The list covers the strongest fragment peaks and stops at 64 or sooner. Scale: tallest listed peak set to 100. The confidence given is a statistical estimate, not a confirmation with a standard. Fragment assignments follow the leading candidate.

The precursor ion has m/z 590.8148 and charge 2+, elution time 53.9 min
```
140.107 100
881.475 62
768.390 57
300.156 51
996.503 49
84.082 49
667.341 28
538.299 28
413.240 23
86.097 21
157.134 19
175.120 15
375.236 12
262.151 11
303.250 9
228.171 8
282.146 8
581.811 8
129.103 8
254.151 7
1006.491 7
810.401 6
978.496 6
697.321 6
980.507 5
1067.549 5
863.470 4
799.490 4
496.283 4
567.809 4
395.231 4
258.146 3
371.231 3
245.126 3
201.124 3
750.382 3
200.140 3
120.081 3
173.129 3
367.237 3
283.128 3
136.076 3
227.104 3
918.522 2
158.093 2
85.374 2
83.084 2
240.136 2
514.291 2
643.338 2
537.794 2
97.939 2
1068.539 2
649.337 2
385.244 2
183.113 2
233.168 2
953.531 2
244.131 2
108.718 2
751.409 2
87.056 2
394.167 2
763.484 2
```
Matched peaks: 175.120 (y1) | 262.151 (y2) | 375.236 (y3) | 538.299 (y4) | 667.341 (y5) | 768.390 (y6) | 881.475 (y7) | 996.503 (y8) | 300.156 (b2) | 413.240 (b3) | 514.291 (b4) | 643.338 (b5) | 158.093 (y1-NH3) | 245.126 (y2-NH3) | 649.337 (y5-H2O) | 750.382 (y6-H2O) | 863.470 (y7-H2O) | 978.496 (y8-H2O) | 282.146 (b2-H2O) | 283.128 (b2-NH3) | 395.231 (b3-H2O) | 496.283 (b4-H2O) | 157.134 (a1) | 385.244 (a3) | 581.811 (parent-H2O++) | 173.129 (int LS-CO) | 183.113 (int LS-H2O) | 201.124 (int LS) | 86.097 (immonium L/I) | 136.076 (immonium Y)
Match: K[Propionyl]DLTEYLSR
Assignment confidence: 0.85
Lower-ranked matches: none of these [0.15]
Molecular formula: C52H85N13O18
Intensity explained: 62%
Protein match: Heterogeneous nuclear ribonucleoprotein D-like (HNRNPDL, O14979)
Residues: 162-170
Protein's organism: Homo sapiens
Order taken from the database: none

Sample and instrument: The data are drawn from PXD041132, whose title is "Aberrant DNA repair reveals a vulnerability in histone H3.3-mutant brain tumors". The sample is from Homo sapiens. Experimental condition: strain: U2OS; material: cells (histone gel bands from total extract). The digesting enzyme was trypsin. Peptides were fragmented with HCD and the spectra were recorded on Q Exactive HF.